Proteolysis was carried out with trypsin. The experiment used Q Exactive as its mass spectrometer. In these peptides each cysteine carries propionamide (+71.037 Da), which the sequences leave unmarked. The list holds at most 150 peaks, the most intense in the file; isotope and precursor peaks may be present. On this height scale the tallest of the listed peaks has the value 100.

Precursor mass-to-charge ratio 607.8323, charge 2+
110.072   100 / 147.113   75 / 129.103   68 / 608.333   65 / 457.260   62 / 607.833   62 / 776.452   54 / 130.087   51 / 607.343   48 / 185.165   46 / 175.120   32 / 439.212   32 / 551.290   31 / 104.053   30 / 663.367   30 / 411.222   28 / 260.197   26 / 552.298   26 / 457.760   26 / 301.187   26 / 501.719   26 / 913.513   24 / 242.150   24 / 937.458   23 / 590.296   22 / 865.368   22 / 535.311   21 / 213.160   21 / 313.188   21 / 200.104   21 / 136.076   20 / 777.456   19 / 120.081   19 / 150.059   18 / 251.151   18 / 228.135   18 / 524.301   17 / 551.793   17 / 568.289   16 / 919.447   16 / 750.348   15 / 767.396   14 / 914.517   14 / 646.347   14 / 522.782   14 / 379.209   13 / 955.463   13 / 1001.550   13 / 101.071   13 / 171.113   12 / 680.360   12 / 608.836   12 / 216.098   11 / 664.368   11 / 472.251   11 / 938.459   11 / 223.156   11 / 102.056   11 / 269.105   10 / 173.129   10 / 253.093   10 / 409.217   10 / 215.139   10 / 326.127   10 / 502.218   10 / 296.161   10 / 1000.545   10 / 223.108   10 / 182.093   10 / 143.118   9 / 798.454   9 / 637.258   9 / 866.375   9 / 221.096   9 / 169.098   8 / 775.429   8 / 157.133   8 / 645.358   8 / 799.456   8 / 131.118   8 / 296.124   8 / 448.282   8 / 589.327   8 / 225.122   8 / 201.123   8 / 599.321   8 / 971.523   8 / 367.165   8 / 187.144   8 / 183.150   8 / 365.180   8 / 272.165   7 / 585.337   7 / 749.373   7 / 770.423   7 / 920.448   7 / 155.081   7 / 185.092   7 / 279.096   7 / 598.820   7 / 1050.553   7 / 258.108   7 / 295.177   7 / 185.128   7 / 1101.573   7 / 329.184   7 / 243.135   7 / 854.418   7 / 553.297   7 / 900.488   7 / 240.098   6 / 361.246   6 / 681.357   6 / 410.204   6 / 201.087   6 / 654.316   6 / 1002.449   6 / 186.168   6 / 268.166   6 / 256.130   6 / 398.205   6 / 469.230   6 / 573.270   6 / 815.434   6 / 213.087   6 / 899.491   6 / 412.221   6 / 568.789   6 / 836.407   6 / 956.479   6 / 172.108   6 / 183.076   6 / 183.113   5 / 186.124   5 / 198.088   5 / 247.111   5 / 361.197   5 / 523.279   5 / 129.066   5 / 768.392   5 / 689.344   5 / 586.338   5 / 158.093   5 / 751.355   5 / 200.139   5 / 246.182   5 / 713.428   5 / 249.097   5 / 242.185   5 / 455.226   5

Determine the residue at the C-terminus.
Lysine (K).

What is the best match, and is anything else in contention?
LGMHLQSSTLK
Estimated probability: 99%

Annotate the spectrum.
101.071 imm Q; 104.053 imm M; 110.072 imm H; 129.103 y1-H2O; 130.087 y1-NH3; 143.118 a2; 147.113 y1; 171.113 b2; 187.144 int TL-CO; 198.088 int QS-H2O; 215.139 int TL; 216.098 int QS; 223.156 int HL-CO; 242.150 int LQ; 242.185 y2-H2O; 251.151 int HL; 260.197 y2; 269.105 int MH; 326.127 int GMH; 329.184 int LQS; 361.246 y3; 379.209 int HLQ; 439.212 b4; 448.282 y4; 457.260 y8 2+; 457.760 y8 2+ isotope; 469.230 b9-H2O 2+; 522.782 y9 2+; 523.279 y9 2+ isotope; 535.311 y5; 551.290 y10 2+; 551.793 y10 2+ isotope; 598.820 precursor-H2O 2+; 599.321 precursor-NH3 2+; 607.833 precursor 2+; 608.333 precursor 2+ isotope; 608.836 precursor 2+ 2nd isotope; 645.358 y6-H2O; 646.347 y6-NH3; 663.367 y6; 664.368 y6 isotope; 680.360 b6; 681.357 b6 isotope; 749.373 b7-H2O; 767.396 b7; 776.452 y7; 777.456 y7 isotope; 836.407 b8-H2O; 854.418 b8; 913.513 y8; 914.517 y8 isotope; 937.458 b9-H2O; 938.459 b9-H2O isotope; 955.463 b9; 1050.553 b10-H2O; 1101.573 y10
Probable co-eluting peptide: IVTTGGVIGNPGK (2+), giving 213.160 b2; 301.187 y3; 472.251 y5; 585.337 y6; 899.491 y10; 1000.545 y11